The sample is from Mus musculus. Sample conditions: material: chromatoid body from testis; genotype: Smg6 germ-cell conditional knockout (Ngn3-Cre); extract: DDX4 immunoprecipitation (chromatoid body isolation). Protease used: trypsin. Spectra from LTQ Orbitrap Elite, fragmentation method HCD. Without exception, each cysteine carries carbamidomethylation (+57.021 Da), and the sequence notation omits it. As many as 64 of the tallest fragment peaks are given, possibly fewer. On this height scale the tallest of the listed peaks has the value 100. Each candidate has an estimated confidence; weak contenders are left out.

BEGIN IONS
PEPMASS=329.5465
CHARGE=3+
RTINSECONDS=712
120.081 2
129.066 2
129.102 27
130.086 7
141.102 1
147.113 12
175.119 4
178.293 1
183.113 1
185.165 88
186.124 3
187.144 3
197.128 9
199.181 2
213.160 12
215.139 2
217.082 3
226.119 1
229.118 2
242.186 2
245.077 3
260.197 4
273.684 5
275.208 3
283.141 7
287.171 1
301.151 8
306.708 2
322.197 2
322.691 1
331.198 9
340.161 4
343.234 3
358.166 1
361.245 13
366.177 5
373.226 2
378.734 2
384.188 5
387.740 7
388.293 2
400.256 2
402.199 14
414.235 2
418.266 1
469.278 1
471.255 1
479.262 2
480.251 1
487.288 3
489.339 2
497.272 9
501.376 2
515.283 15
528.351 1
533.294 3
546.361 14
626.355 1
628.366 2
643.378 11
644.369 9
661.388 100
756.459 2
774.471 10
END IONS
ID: LKDELLKK, 90%
PTMs: none | Elemental formula: C45H83N11O13 | Error: +0.5 ppm | Backbone bonds with an ion: 5 of 7 | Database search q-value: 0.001
Assigned peaks: 147.113 -> y1, 275.208 -> y2, 388.293 -> y3, 501.376 -> y4, 373.226 -> y6(2+), 242.186 -> b2, 129.102 -> y1-H2O, 130.086 -> y1-NH3, 306.708 -> y5-H2O(2+)